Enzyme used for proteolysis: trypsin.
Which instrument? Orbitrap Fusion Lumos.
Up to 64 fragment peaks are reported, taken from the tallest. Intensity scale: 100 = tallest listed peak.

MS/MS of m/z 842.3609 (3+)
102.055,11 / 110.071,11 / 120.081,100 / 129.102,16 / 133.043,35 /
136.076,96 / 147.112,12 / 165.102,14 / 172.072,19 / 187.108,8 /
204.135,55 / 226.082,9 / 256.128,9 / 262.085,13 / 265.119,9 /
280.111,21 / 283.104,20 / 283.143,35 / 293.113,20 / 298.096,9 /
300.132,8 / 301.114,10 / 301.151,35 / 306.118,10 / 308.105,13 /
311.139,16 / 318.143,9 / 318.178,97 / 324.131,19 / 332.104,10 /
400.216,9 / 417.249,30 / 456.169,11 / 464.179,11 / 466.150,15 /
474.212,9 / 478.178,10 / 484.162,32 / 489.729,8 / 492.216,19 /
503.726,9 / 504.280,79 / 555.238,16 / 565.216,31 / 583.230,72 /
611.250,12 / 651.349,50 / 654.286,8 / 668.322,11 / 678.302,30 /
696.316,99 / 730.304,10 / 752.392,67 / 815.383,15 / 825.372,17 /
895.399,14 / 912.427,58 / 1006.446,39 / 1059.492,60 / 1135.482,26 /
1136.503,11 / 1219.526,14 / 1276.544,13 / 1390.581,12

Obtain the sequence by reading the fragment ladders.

The uncharged mass of the precursor at m/z 842.3609 (3+) is 2524.061 Da.

y series read C-terminus first; origin at water plus a proton (19.018):
y1 147.112: +128.094 = K
y2 204.135: +57.023 = G
y3 318.178: +114.043 = N
y4 417.249: +99.071 = V
y5 504.280: +87.031 = S
y6 651.349: +147.069 = F
y7 752.392: +101.043 = T
y8 912.427: +160.035 = C(+57.02)
y9 1059.492: +147.065 = F
y10 1219.526: +160.034 = C(+57.02)
y11 1276.544: +57.018 = G
y12 1390.581: +114.037 = N
End of the y ladder to MH+: 1134.49 = residues left unassigned

b ladder from the N-terminus, baseline proton = 1.007:
b? 324.131: +323.124 = a gap that fits H + W (order open)
b? 484.162: +160.031 = C(+57.02)
b? 583.230: +99.068 = V
b? 696.316: +113.086 = L/I
b? 1006.446: +310.130 = a gap that fits F + Y (order open)
b? 1135.482: +129.036 = E

Result: [gap 323.124]C(cam)VL[gap 310.130]ENGC(cam)FC(cam)TFSVNGK, incomplete where a mass is shown. Mass does not tell L from I, so L stands for either.

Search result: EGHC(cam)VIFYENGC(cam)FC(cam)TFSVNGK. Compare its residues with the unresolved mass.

EGH weighs 323.123, for the gap of 323.124.
FY weighs 310.132, for the gap of 310.130.
The whole peptide comes to 2524.061 Da, against 2524.061 measured.

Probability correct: 0.99
Annotation:
147.11,y1
204.14,y2
318.18,y3
417.25,y4
504.28,y5
651.35,y6
752.39,y7
912.43,y8
1059.49,y9
1219.53,y10
1276.54,y11
1390.58,y12
324.13,b3
484.16,b4
583.23,b5
696.32,b6
1006.45,b8
503.73,b8++
1135.48,b9
129.10,y1-H2O
187.11,y2-NH3
301.15,y3-NH3
400.22,y4-NH3
895.40,y8-NH3
306.12,b3-H2O
466.15,b4-H2O
565.22,b5-H2O
678.30,b6-H2O
825.37,b7-H2O
102.06,a1
456.17,a4
555.24,a5
668.32,a6
172.07,NG internal
262.09,C(cam)T internal
265.12,YE-CO internal
280.11,C(cam)F-CO internal
283.10,ENG-H2O internal
283.14,FY-CO internal
293.11,YE internal
298.10,HC(cam) internal
301.11,ENG internal
308.11,C(cam)F internal
311.14,FY internal
332.10,NGC(cam) internal
464.18,YENG internal
110.07,imm H
120.08,imm F
133.04,imm C(cam)
136.08,imm Y